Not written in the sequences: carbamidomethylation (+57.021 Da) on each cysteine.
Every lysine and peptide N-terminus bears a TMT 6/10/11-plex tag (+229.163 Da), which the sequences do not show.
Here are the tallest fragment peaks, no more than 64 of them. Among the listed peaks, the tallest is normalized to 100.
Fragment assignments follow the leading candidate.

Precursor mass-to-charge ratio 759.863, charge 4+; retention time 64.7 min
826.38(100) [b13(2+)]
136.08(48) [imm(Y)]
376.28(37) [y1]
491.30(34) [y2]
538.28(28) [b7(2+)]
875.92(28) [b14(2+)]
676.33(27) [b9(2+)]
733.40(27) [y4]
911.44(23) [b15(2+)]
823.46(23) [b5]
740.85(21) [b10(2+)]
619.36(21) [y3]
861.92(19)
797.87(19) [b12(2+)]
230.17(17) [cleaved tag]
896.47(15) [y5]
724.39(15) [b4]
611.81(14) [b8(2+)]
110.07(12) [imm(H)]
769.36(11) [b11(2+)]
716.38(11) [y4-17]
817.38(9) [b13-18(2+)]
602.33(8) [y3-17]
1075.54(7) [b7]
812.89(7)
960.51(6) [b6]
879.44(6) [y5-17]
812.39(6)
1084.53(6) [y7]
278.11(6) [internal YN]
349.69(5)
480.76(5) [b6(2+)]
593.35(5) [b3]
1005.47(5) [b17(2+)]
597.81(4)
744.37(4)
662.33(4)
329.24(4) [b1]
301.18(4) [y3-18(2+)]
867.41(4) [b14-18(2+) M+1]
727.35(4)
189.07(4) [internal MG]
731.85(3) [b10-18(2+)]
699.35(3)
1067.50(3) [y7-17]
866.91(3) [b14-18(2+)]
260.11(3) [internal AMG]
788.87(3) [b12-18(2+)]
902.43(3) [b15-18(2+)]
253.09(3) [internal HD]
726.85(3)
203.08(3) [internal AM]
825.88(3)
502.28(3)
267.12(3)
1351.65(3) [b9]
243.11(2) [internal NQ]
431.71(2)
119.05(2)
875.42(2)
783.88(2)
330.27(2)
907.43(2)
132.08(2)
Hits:
* VTYMVHDFEEGGGVAMGMYNQDK | near certain
Chemical formula: C127[13C]8H204N30[15N]2O41S3
Protein match: Isocitrate dehydrogenase [NADP] cytoplasmic (Idh1, O88844)
Order taken from the database: T2-Y3

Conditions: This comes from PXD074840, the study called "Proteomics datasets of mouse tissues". Species of origin: Mus musculus. The sample: strain: C57BL/6N; sex: male and female mixed in TMT set. The proteins were cleaved with trypsin. Peptides were fragmented with HCD and the spectra were recorded on Orbitrap Exploris 240.